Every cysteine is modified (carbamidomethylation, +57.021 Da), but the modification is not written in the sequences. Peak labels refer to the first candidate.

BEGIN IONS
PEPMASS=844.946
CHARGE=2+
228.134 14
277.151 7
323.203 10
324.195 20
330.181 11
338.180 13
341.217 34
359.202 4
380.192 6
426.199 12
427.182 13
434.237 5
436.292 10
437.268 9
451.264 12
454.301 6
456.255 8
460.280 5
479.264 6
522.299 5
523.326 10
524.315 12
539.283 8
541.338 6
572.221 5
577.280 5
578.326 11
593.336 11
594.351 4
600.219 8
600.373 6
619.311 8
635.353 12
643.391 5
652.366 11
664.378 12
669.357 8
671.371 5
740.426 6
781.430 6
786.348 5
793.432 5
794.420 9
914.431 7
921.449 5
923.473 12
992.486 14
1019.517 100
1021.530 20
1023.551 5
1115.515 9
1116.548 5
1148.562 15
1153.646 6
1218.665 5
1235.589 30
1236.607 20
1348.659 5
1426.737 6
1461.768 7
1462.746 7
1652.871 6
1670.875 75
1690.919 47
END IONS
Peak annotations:
ion	m/z
y2	338.180
y3	451.264
y4	522.299
y5	593.336
y6	664.378
y7	793.432
y9	1019.517
y10	1148.562
y11	1235.589
y12	1348.659
y13	1461.768
b2	228.134
b3	341.217
b4	454.301
b5	541.338
y3-NH3	434.237
b3-H2O	323.203
b3-NH3	324.195
b4-H2O	436.292
b4-NH3	437.268
b5-H2O	523.326
b5-NH3	524.315
b6-H2O	652.366
int(PEEA)	427.182
Rank 1: QVLLSEPEEAAALYR
Estimated confidence: 99%
Intensity explained: 47%; Protein: Acylamino-acid-releasing enzyme (APEH, P13798); Organism: Homo sapiens; Neutral mass: 1687.877 Da; Order not fixed by the main ion series: Q1-V2, P7-E8, Y14-R15

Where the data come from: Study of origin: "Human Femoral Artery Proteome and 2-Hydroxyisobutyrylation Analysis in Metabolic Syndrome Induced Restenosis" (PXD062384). Organism(s): Homo sapiens. The proteins had been digested by trypsin. MS/MS acquired on timsTOF Pro. The peak lists were processed by MaxQuant, which moves fragments of known charge to their 1+ m/z.